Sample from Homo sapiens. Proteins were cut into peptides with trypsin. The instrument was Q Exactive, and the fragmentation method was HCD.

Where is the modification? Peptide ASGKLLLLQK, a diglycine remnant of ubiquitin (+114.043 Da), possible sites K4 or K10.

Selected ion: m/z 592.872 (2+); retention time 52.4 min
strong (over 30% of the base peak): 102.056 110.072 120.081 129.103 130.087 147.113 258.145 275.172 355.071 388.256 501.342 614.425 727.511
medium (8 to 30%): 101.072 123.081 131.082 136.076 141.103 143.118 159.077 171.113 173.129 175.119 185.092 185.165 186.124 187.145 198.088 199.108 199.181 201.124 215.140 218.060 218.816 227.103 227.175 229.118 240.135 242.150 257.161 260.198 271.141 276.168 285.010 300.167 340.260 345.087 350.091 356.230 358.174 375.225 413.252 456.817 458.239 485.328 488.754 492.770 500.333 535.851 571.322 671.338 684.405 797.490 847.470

The modification is on K4: ASGK(gg)LLLLQK. Take y1 at 147.113, y3 at 388.256 and y6 at 727.511: this evidence fits K4 and not K10.

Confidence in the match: 99%
What each peak is:
- y1, 147.113
- y2, 275.172
- y3, 388.256
- y4, 501.342
- y5, 614.425
- y6, 727.511
- y7^2, 485.328
- b2, 159.077
- b4, 458.239
- b5, 571.322
- b6, 684.405
- b7, 797.490
- y1-H2O, 129.103
- y1-NH3, 130.087
- y2-H2O, 257.161
- y2-NH3, 258.145
- b3-H2O, 198.088
- a2, 131.082
- int(LLL), 340.260
- int(GK(gg)L), 413.252
- Imm-Q, 101.072